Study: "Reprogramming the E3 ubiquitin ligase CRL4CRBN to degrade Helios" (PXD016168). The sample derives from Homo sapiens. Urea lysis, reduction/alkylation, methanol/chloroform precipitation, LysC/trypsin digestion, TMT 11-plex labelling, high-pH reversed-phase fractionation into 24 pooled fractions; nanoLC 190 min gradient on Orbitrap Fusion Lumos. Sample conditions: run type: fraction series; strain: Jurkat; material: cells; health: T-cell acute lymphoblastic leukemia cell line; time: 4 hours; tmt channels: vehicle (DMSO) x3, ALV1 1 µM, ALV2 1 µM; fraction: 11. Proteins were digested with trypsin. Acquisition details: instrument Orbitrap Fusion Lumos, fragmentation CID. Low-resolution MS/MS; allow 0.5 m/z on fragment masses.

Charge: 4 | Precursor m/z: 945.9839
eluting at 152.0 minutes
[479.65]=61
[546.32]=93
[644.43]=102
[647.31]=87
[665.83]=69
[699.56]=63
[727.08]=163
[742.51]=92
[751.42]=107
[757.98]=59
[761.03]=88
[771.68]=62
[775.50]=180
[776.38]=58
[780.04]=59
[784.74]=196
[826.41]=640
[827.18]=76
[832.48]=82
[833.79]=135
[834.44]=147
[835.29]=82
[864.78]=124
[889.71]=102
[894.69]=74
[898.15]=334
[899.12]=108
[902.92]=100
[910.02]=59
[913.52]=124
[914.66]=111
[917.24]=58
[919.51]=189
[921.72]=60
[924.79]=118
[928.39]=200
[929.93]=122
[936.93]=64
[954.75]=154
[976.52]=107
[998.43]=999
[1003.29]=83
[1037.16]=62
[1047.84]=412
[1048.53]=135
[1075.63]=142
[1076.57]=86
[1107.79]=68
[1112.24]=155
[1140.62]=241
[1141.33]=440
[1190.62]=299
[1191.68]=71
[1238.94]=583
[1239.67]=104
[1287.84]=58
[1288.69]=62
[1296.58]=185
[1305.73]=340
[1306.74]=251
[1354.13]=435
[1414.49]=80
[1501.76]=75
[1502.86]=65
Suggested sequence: [TMT6plex]-SQTTQGSGVDDPVGEVSIQVDLFTHPGTGEHK[TMT6plex] - high
Mods: a TMT 6/10/11-plex tag on the N-terminus and a TMT 6/10/11-plex tag on K32
Chemical formula: C157[13C]8H260N42[15N]2O57
Calculated monoisotopic mass: 3779.9008 Da
Precursor error: +1.5 ppm
Matched intensity: 73%
Bonds covered: 17 of 31
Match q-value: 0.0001
Source protein: Protein unc-13 homolog B (UNC13B, O14795)
Protein positions: 1408-1439
Organism: Homo sapiens
Observed mass: 3779.906 Da
Residues the ladder does not order: S1-T4, P12-V13, S17-I18, Q19-V20, L22-H25, P26-T28, G29-K32
Ion assignments: y16 2+ 998.43; y21 3+ 826.41; y21 2+ 1238.94; y23 2+ 1354.13; y17 2+ 1047.84; b11 1305.73; y14 2+ 898.15; b10 1190.62; b11 13C 1306.74; y19 2+ 1140.62; y12 2+ 784.74; b7 919.51; y22 2+ 1296.58; b5 775.50; y11 2+ 727.08; y18 2+ 1112.24; y15 2+ or y7 954.75; b9 1075.63; y22 3+ 864.78; b8 976.52; b13 2+ 751.42; y23 3+ 902.92; b3 or y8 2+ 546.32; y19 3+ 761.03; b4 647.31; b9 13C 1076.57; y27 3+ 1003.29; b6 832.48; b25 2+ 1414.49; b13 1501.76; b10 13C 1191.68; y16 3+ 665.83; b20 2+ 1107.79; b13 13C 1502.86; y4 699.56; b11-NH3 1288.69; b14 2+ 780.04; b5 13C 776.38